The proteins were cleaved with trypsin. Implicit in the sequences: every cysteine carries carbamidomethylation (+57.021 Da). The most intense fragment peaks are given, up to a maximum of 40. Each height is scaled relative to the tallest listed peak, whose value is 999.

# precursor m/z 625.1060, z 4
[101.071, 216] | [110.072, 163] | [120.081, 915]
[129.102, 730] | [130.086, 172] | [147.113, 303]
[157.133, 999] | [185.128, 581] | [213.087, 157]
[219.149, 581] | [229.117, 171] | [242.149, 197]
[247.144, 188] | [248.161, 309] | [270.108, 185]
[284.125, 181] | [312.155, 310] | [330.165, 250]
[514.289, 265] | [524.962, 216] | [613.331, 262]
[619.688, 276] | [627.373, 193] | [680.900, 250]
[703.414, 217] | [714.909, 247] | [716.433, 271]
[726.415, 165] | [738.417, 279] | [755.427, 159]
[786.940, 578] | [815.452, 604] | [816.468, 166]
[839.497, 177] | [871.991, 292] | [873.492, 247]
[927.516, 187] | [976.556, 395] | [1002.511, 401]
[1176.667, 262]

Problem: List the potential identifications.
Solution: ALLDTLQLGPDALTVHLIHEVTK (99%)

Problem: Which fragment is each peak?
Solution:
101.071	imm(Q)
110.072	imm(H)
129.102	y1-H2O
130.086	y1-NH3
147.113	y1
157.133	a2
185.128	b2
213.087	PD internal
229.117	LD internal
242.149	LQ internal
248.161	y2
270.108	GPD internal
284.125	PDA internal
312.155	LDT-H2O internal
330.165	LDT internal
514.289	b5
524.962	y14^3
613.331	y5
627.373	b6
680.900	y12^2
726.415	y6
738.417	y13^2
755.427	b7
786.940	y14^2
815.452	y15^2
839.497	y7
871.991	y16^2
927.516	y17-NH3^2
976.556	y8
1176.667	y10

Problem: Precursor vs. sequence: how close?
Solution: Using the theoretical m/z of 625.1061, one obtains an error of -0.1 ppm.

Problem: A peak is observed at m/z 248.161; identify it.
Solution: m/z 248.161 is due to y2, that is, the last 2 residues (TK), charge 1+.

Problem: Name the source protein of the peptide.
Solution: Neutral alpha-glucosidase AB (Ganab, Q8BHN3), residues 62 to 84.